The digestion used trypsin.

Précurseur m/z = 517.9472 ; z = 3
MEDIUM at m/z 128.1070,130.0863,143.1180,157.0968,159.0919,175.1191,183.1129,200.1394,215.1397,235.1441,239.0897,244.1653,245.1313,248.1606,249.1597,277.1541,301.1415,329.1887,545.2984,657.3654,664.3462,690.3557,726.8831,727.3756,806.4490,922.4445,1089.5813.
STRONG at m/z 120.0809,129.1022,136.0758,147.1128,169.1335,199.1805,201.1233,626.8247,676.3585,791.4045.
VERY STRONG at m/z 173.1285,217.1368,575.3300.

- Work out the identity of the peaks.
  y1-H2O (129.1022), y1-NH3 (130.0863), immonium Y (136.0758), y1 (147.1128), a2 (173.1285), b2-H2O (183.1129), b2 (201.1233), y2 (248.1606), y9^2 (545.2984), y10^2 (626.8247), y11^2 (676.3585), y12^2 (726.8831), y9 (1089.5813)

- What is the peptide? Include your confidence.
  VTVYDEVQKEITK
Chance of being right: 99%
Alternatives: -

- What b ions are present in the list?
  b2.

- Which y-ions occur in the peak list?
  y1, y2, y9, y10, y11 and y12.